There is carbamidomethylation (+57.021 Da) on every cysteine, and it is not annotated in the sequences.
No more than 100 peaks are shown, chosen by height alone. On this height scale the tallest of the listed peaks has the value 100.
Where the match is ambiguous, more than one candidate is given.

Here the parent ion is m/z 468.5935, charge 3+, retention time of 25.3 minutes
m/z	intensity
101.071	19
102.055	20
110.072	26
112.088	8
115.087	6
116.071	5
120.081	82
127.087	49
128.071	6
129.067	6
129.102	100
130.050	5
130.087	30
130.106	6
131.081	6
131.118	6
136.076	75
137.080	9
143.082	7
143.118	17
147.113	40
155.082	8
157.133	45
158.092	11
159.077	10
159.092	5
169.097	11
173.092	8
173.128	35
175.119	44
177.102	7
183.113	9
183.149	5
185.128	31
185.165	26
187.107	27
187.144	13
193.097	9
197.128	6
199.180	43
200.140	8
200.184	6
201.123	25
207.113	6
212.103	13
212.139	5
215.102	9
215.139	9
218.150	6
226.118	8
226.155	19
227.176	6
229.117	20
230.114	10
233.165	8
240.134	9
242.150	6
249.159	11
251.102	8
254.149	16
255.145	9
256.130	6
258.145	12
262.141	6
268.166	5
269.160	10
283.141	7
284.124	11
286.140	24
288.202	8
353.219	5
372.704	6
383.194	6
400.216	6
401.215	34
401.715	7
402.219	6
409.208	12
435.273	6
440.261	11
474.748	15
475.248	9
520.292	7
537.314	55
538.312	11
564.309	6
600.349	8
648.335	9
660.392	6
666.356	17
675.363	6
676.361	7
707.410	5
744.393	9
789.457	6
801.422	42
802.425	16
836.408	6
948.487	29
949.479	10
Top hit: LAASLFGGSAKPER (0.99)
Molecular formula: C62H102N18O19 | Cleavages seen: 7 of 13 | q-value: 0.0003 | Order taken from the database: L1-A2, A3-L5, G8-S9, A10-K11, P12-E13
Labelled peaks:
| m/z | ion |
|---|---|
| 120.081 | immonium F |
| 157.133 | a2 |
| 175.119 | y1 |
| 801.422 | y8 |
| 401.215 | y3 |
| 185.128 | b2 |
| 948.487 | y9 |
| 102.055 | immonium E |
| 802.425 | y8+i |
| 474.748 | y9²⁺ |
| 212.103 | int AAS-H2O |
| 158.092 | y1-NH3 |
| 230.114 | int AAS |
| 744.393 | y7 |
| 475.248 | y9²⁺+i |
| 600.349 | y5 |
| 112.088 | immonium R-NH3 |
| 372.704 | y7²⁺ |
| 402.219 | y3+i |

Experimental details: The protease used was trypsin. Frag. method: HCD.